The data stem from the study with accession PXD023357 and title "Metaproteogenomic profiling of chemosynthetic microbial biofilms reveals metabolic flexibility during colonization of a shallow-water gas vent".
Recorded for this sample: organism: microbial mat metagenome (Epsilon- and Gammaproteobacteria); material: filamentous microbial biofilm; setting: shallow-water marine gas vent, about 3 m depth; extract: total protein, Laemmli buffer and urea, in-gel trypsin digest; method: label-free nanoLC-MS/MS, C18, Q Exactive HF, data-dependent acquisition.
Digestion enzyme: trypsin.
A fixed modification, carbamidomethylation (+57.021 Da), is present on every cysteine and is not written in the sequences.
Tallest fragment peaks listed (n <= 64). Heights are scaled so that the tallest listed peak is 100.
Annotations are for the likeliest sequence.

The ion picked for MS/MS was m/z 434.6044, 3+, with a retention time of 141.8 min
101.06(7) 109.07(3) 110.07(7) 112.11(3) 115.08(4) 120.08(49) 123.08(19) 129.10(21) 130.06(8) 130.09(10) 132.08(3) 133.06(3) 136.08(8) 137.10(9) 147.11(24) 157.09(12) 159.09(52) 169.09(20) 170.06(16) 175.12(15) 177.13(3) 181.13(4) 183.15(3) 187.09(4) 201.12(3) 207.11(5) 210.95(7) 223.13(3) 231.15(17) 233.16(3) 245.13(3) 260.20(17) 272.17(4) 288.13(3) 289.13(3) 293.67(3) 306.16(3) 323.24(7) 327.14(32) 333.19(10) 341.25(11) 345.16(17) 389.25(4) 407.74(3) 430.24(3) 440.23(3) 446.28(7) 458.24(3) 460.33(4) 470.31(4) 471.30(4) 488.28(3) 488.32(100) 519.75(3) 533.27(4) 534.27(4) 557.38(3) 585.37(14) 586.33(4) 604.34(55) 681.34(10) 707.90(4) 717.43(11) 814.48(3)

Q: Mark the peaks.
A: 120.08 -> imm. F; 129.10 -> y(1)-H2O+; 130.09 -> y(1)-NH3+; 147.11 -> y(1)+; 159.09 -> imm. W; 245.13 -> internal FP; 260.20 -> y(2)+; 288.13 -> internal TW; 293.67 -> y(5)-H2O++; 323.24 -> b(3)-H2O+; 327.14 -> internal GTW-H2O; 341.25 -> b(3)+; 345.16 -> internal GTW; 407.74 -> y(7)++; 446.28 -> y(3)+; 458.24 -> internal LGTW; 460.33 -> a(4)+; 470.31 -> b(4)-H2O+; 471.30 -> b(4)-NH3+; 488.32 -> b(4)+; 557.38 -> a(5)+; 585.37 -> b(5)+; 586.33 -> y(5)-H2O+; 604.34 -> y(5)+; 717.43 -> y(6)+; 814.48 -> y(7)+

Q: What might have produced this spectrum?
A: KLVFPLGTWLK (high)

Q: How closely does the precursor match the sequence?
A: Using the theoretical m/z of 434.6042, one obtains an error of +0.5 ppm.